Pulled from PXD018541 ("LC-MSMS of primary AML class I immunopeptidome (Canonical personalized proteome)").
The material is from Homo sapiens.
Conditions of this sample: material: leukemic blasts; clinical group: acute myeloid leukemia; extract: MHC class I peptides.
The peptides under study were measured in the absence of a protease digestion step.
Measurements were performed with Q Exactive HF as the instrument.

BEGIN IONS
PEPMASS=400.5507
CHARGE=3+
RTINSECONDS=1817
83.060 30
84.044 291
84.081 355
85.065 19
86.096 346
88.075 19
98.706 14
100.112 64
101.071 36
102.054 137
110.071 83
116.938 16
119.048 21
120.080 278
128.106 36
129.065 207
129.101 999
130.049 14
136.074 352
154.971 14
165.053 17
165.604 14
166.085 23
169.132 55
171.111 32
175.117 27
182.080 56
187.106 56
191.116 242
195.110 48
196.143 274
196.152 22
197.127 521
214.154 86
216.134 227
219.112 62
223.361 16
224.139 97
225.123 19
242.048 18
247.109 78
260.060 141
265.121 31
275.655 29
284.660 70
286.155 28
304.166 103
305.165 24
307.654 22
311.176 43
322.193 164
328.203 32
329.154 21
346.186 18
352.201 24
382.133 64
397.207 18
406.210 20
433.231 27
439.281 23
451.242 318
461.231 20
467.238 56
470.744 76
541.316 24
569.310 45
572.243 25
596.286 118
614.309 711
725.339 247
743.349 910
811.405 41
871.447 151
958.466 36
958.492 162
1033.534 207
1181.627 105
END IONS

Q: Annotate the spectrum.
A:
mz,ion
166.085,y1
322.193,y2
451.242,y3
614.309,y4
307.654,y4++
743.349,y5
871.447,y6
958.466,y7
305.165,y2-NH3
433.231,y3-H2O
596.286,y4-H2O
725.339,y5-H2O
470.744,y7-H2O++
224.139,b2-H2O
225.123,b2-NH3
311.176,b3-H2O
439.281,b4-H2O
569.310,b5-NH3
284.660,b5-H2O++
101.071,a1
214.154,a2
216.134,internal SK
286.155,internal ER
84.044,immonium E-H2O
84.081,immonium K-NH3
86.096,immonium L/I
102.054,immonium E
120.080,immonium F
136.074,immonium Y

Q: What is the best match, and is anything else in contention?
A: QISKEYERF [high, 99%]

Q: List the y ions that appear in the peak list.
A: y1, y2, y3, y4, y5, y6 and y7.

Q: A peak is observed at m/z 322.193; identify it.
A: It is y2 at m/z 322.193: the last 2 residues (RF), charge 1+.

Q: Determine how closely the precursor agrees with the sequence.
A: Computed m/z 400.5400, giving +26.7 ppm error.